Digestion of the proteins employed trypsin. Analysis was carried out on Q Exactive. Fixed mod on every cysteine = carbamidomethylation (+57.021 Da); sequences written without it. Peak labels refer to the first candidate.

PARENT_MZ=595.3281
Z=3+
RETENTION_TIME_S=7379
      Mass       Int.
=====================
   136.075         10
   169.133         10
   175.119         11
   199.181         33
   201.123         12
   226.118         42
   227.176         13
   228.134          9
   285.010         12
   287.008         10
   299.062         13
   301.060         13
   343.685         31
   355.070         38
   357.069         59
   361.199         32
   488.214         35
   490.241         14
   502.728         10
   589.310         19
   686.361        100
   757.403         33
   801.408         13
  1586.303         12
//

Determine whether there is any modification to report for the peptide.
No modifications to list.

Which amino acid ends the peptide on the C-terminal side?
Arginine [R].

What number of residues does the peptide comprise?
A total of 15 residues.

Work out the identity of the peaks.
175.12 (y1 +R) | 361.20 (y2 +W) | 490.24 (y3 +E) | 589.31 (y4 +V) | 686.36 (y5 +P) | 343.69 (y5++) | 757.40 (y6 +A) | 227.18 (b2 +IL) | 801.41 (b7) | 199.18 (a2) | 201.12 (int(SL)) | 226.12 (int(PQ)) | 488.21 (int(PQFD))

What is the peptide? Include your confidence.
  ILPQFDSLIAPVEWR [99%]

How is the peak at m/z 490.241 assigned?
m/z 490.241 = y3; the last 3 residues (EWR), charge 1+.